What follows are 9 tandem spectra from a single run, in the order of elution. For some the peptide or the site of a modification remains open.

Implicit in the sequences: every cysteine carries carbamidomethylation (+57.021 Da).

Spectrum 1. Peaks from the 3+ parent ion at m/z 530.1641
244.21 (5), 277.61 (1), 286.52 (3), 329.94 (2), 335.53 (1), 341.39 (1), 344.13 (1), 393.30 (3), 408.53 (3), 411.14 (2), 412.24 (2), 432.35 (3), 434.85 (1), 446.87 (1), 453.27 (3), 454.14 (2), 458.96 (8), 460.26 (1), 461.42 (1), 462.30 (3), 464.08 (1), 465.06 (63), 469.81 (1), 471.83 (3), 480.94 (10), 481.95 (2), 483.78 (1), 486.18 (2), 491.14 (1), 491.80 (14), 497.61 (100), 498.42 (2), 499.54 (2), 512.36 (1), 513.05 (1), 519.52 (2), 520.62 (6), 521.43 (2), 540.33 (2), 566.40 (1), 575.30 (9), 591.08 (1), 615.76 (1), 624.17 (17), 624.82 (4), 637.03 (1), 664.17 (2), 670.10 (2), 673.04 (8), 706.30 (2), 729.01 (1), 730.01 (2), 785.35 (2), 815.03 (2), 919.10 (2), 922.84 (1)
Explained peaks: 244.21 y2 +PK, 393.30 b6++, 453.27 y4-NH3, 412.24 b4-H3PO4, 286.52 b5-H3PO4++, 624.17 b10-H3PO4++, 664.17 b10-H2O++, 673.04 b11-H3PO4++ or b10++, 497.61 precursor-H3PO4+++
Rank 1: GRS[+79.9663]ECDS[+79.9663]S[+79.9663]PEPK
ID confidence: 0.90
Other candidates: n/a
Mods: phosphorylation on S3, phosphorylation on S7 and phosphorylation on S8
Mass error: -0.6 ppm

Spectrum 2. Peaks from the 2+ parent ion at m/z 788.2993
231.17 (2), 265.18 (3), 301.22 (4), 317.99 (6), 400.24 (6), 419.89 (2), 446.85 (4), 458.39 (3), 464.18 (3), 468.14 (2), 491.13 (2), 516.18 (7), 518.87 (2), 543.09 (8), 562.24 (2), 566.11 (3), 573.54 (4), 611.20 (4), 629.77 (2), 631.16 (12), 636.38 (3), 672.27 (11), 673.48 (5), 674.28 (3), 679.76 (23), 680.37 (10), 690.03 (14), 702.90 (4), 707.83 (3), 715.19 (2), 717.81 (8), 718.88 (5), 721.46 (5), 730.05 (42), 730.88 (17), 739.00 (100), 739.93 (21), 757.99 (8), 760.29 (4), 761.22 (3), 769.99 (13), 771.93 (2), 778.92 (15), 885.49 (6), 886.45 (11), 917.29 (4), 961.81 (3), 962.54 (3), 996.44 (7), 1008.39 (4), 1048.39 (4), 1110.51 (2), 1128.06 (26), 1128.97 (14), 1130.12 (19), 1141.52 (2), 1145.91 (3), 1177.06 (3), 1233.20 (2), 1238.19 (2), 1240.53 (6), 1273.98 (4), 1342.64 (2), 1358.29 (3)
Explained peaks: 301.22 y3 +GPK, 516.18 y5 +SQ, 631.16 y6 +D, 1358.29 y13, 679.76 y13++, 317.99 b3 +SET, 690.03 b7, 543.09 b6-H2O, 672.27 b7-H2O, 1048.39 b11-H3PO4, 1233.20 b13-H3PO4, 1128.06 y11 or b11-H2O, 739.00 precursor-H3PO4++, 778.92 precursor-H2O++
Rank 1: SETEGGESS[+79.9663]DSQGPK selected as M+1
ID confidence: 0.60
Other candidates: SETEGGES[+79.9663]SDSQGPK selected as M+1 (prob. 0.30)
The peaks do not settle the modification site.

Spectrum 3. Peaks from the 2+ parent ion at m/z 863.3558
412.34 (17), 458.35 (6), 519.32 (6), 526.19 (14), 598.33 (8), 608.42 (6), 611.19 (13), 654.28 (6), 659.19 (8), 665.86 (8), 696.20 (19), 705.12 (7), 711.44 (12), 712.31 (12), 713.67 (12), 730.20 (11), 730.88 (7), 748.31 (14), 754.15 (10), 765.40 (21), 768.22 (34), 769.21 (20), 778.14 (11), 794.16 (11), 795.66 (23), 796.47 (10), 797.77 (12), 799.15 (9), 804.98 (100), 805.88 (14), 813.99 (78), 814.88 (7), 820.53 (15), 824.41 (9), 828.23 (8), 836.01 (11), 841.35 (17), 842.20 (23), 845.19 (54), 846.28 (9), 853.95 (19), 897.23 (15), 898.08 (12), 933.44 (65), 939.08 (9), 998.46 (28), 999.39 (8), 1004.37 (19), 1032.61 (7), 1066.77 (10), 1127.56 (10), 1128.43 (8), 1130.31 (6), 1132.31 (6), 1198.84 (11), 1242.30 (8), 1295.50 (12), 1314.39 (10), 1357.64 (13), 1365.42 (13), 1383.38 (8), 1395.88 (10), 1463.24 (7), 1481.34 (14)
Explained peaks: 412.34 y4, 526.19 y5 +N, 654.28 y6 +Q, 711.44 y7 +G, 768.22 y8 +G, 897.23 y9 +E, 998.46 y10 +T, 1127.56 y11 +E, 1242.30 y12 +D, 1357.64 y13 +D, 598.33 b5, 828.23 b7 +ET, 1481.34 b14, 730.20 b7-H3PO4, 939.08 b8-H2O, 1383.38 b14-H3PO4, 1463.24 b14-H2O, 813.99 precursor-H3PO4++, 853.95 precursor-H2O++, 769.21 y8 isotope, 999.39 y10 isotope, 1128.43 y11 isotope
Rank 1: LSS[+79.9663]DDETEGGQNPAPK selected as M+1
ID confidence: 0.65
Other candidates: LS[+79.9663]SDDETEGGQNPAPK selected as M+1 (prob. 0.35)
The peaks do not settle the modification site.

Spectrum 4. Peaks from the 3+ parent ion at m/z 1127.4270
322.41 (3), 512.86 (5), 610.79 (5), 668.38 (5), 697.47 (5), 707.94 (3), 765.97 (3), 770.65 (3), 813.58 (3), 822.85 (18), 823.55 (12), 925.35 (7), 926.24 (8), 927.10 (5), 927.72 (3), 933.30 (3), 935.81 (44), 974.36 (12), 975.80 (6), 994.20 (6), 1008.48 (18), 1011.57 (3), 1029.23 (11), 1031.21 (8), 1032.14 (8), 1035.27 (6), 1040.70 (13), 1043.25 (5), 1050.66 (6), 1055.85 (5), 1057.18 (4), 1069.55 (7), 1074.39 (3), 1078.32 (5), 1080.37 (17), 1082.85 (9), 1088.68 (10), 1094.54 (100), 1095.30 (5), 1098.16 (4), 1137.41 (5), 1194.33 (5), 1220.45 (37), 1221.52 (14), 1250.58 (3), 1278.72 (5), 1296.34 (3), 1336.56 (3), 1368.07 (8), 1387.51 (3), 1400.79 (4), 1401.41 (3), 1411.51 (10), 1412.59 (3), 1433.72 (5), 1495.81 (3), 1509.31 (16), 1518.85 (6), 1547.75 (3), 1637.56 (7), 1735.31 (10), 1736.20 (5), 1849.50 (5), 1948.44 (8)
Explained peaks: 1008.48 y9, 1220.45 y11 +PD, 610.79 y11++, 668.38 y12++ +D, 1547.75 y14 +DP, 822.85 y15++ +P, 935.81 y17++ +PE, 1098.16 b9, 1509.31 b12 +ES[+79.9663]D, 1735.31 b14 +PE, 974.36 b16++ +PD, 1336.56 b23++, 1400.79 b24++ +E, 1296.34 b11-H3PO4, 1411.51 b12-H3PO4, 1637.56 b14-H3PO4, 1849.50 b16-H3PO4, 925.35 b16-H3PO4++, 1031.21 b18-H3PO4++, 1137.41 b20-H3PO4++, 1387.51 b25-H3PO4++, 1518.85 b27-H3PO4++, 1080.37 b18++ or b9-H2O, 1094.54 precursor-H3PO4+++, 1221.52 y11 isotope, 1412.59 b12-H3PO4 isotope, 1736.20 b14 isotope
Rank 1: S[+79.9663]GDPRSCEEES[+79.9663]DPEPDPDPDTQAEAYVAR selected as M+1
ID confidence: 0.45
Other candidates: S[+79.9663]GDPRS[+79.9663]CEEESDPEPDPDPDTQAEAYVAR selected as M+1 (prob. 0.35); SGDPRS[+79.9663]CEEES[+79.9663]DPEPDPDPDTQAEAYVAR selected as M+1 (prob. 0.20)
The peaks do not settle the modification site.

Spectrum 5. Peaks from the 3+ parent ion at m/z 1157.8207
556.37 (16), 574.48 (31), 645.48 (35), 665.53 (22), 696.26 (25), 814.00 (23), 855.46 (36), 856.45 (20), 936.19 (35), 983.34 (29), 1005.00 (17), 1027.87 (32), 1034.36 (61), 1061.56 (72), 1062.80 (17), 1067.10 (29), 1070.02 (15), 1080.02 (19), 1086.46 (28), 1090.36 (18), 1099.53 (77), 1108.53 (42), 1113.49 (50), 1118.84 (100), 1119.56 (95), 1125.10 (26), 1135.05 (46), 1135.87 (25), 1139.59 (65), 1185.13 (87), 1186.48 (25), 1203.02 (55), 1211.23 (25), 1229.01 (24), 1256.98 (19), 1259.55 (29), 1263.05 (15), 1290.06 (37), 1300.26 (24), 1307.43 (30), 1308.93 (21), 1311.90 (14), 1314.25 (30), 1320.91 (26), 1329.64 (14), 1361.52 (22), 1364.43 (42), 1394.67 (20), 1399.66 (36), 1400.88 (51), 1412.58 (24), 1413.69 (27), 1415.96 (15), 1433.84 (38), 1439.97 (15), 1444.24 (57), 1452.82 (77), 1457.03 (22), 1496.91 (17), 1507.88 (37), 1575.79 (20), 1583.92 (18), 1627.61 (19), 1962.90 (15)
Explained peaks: 574.48 y5, 645.48 y6 +A, 1329.64 y12, 665.53 y12++, 936.19 y17++, 1118.84 y20++ +GT[+79.9663]Q, 1400.88 y25++, 1444.24 y26++ +S, 1099.53 y30+++, 855.46 b9, 1119.56 b11 +S[+79.9663]P, 1027.87 b19++, 1413.69 b26++, 1070.02 y20-H3PO4++, 556.37 y5-H2O or a6, 1259.55 b24-H3PO4++ or y23-H3PO4++, 1308.93 y23++ or b24++, 1125.10 precursor-H3PO4+++, 856.45 b9 isotope
Rank 1: SSPQSPSPSS[+79.9663]PN[+0.9840]GT[+79.9663]QSTHESPFTEPIAPQSSR selected as M+1
ID confidence: 0.80
Other candidates: n/a

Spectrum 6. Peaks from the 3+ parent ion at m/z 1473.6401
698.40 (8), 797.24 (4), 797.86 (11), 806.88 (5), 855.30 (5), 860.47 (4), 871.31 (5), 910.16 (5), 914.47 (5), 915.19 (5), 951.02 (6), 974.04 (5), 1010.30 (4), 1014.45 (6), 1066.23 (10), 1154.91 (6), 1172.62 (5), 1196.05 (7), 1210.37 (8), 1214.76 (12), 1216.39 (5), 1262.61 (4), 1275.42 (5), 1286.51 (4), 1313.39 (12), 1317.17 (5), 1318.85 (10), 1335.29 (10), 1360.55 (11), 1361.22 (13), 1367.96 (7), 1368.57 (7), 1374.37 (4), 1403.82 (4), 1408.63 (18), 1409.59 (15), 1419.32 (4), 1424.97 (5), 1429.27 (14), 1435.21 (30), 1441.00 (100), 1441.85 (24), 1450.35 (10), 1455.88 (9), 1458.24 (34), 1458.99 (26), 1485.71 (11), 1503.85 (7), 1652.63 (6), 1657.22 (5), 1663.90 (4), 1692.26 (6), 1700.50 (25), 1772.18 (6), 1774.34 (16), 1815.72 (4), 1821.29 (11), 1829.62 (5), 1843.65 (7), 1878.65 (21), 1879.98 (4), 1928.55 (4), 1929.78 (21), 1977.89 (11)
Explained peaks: 1172.62 y20++, 1458.24 y26++, 1878.65 y34++, 1318.85 y36+++ +PT, 1503.85 b14, 974.04 y17-H3PO4++, 1879.98 y35-H3PO4++, 1928.55 y36-H3PO4++, 1335.29 y37-H3PO4+++, 1485.71 b14-H2O, 1403.82 b27-H2O++, 1663.90 b32-H3PO4++, 797.86 y13++ or y14-H3PO4++, 1441.00 precursor-H3PO4+++
Rank 1: TSEFPTPLFSGPLEPVACGSVISEGS[+79.9663]PLTEQEESS[+79.9663]PSHDR selected as M+1
ID confidence: 0.20
Other candidates: TSEFPTPLFSGPLEPVACGSVISEGS[+79.9663]PLT[+79.9663]EQEESSPSHDR selected as M+1 (prob. 0.15); TSEFPTPLFSGPLEPVACGSVISEGS[+79.9663]PLTEQEES[+79.9663]SPSHDR selected as M+1 (prob. 0.15); TSEFPTPLFSGPLEPVACGSVIS[+79.9663]EGS[+79.9663]PLTEQEESSPSHDR selected as M+1 (prob. 0.10)
The peaks do not settle the modification site.

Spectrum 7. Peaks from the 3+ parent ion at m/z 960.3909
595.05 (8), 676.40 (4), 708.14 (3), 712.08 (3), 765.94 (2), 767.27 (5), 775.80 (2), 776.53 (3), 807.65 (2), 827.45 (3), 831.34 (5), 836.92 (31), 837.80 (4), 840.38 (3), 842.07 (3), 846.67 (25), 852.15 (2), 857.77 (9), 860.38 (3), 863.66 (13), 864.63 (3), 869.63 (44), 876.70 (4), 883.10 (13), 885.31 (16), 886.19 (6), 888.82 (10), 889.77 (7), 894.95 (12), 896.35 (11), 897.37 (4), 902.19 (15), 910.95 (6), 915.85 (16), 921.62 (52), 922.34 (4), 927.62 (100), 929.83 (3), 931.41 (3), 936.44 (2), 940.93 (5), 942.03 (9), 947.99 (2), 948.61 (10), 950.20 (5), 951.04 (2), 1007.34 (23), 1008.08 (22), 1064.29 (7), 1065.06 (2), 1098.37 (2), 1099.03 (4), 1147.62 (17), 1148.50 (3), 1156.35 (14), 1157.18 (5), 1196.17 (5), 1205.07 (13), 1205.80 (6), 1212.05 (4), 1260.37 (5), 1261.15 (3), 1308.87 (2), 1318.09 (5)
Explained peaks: 595.05 y9++, 712.08 y11++ +AY, 776.53 y12++ +E, 842.07 y13++ +M, 885.31 y14++ +S, 950.20 y15++ +E, 1007.34 y16++ +D, 1147.62 y18++ +S[+79.9663]L, 1205.07 y19++ +D, 846.67 y20+++ +Q, 1156.35 y19-H3PO4++, 767.27 b7-H3PO4, 836.92 b14-H2O++, 927.62 precursor-H3PO4+++
Rank 1: S[+79.9663]SSQDS[+79.9663]LDESMEAYWTELENIKR selected as M+1
ID confidence: 0.30
Other candidates: SS[+79.9663]SQDS[+79.9663]LDESMEAYWTELENIKR selected as M+1 (prob. 0.25); SSS[+79.9663]QDS[+79.9663]LDESMEAYWTELENIKR selected as M+1 (prob. 0.15); S[+79.9663]SS[+79.9663]QDSLDESMEAYWTELENIKR selected as M+1 (prob. 0.05)
The peaks do not settle the modification site.

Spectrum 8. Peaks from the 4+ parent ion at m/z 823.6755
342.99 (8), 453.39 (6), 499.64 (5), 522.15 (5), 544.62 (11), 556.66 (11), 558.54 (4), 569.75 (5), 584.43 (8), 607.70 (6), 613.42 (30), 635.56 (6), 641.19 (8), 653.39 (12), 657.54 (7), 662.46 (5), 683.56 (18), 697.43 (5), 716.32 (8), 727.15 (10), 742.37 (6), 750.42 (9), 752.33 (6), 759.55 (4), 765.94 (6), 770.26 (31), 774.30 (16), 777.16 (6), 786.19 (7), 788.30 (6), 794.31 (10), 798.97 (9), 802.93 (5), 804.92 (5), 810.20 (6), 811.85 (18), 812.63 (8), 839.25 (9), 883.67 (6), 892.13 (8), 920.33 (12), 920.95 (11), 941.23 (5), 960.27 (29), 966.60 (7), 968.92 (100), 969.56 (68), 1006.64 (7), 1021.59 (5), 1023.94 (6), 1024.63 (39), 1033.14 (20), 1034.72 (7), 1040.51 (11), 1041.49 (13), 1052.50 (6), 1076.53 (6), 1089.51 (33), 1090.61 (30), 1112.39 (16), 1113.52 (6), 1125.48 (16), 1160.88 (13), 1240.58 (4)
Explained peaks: 920.33 y17++, 968.92 y18++ +P, 1033.14 y19++ +Q, 1089.51 y20++ +L, 1125.48 y21++ +A, 750.42 y21+++, 1160.88 y22++ +A, 774.30 y22+++, 811.85 y23+++ +L, 770.26 b7, 1041.49 b10 +SLA, 1112.39 b11 +A, 613.42 b12++ +L, 786.19 y15-H3PO4++, 1040.51 y20-H3PO4++, 752.33 b7-H2O, 839.25 b8-H2O, 798.97 precursor-H3PO4++++, 1113.52 b11 isotope
Rank 1: TEEAILISLAALQPGLT[+79.9663]QVGSRPAS[+79.9663]PLSGPR selected as M+2
ID confidence: 0.25
Other candidates: TEEAILISLAALQPGLTQVGSRPAS[+79.9663]PLS[+79.9663]GPR selected as M+2 (prob. 0.20); TEEAILISLAALQPGLTQVGS[+79.9663]RPAS[+79.9663]PLSGPR selected as M+2 (prob. 0.20); TEEAILISLAALQPGLT[+79.9663]QVGSRPASPLS[+79.9663]GPR selected as M+2 (prob. 0.10)
The peaks do not settle the modification site.

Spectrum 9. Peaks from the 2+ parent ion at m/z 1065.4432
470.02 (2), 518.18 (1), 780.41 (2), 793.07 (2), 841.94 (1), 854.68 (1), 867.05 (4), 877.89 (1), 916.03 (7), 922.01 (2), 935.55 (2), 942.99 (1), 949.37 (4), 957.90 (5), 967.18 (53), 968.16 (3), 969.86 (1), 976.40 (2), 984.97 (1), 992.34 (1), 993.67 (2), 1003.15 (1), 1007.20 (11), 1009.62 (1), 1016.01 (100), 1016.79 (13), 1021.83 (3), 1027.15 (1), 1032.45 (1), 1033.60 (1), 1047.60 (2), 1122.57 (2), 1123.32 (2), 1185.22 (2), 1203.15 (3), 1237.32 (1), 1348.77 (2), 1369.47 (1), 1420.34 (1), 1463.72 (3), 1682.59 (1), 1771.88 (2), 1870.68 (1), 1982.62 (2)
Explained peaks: 1463.72 y12, 1021.83 y16++, 1007.20 b8, 935.55 b15++, 916.03 y15-H3PO4++, 1123.32 b10-H3PO4, 1203.15 b10-H2O, 1016.01 precursor-H3PO4++
Rank 1: SLMS[+79.9663]S[+79.9663]PEDLTKDFEELK selected as M+1
ID confidence: 0.70
Other candidates: S[+79.9663]LMSS[+79.9663]PEDLTKDFEELK selected as M+1 (prob. 0.15); S[+79.9663]LMS[+79.9663]SPEDLTKDFEELK selected as M+1 (prob. 0.05)
The peaks do not settle the modification site.

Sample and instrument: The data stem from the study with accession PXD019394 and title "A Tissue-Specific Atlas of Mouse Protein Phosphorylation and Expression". The sample was taken from Mus musculus. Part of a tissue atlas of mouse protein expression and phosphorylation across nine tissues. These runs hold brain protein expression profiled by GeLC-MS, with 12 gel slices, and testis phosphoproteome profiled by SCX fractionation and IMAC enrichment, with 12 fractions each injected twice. The sample: run type: fraction series; material: testis; extract: phosphopeptides, SCX-IMAC enrichment; fraction: 4. The protease here was trypsin. The mass spectrometer used was LTQ Orbitrap, with CID as the fragmentation method. Expect fragment mass errors of up to 0.5 m/z.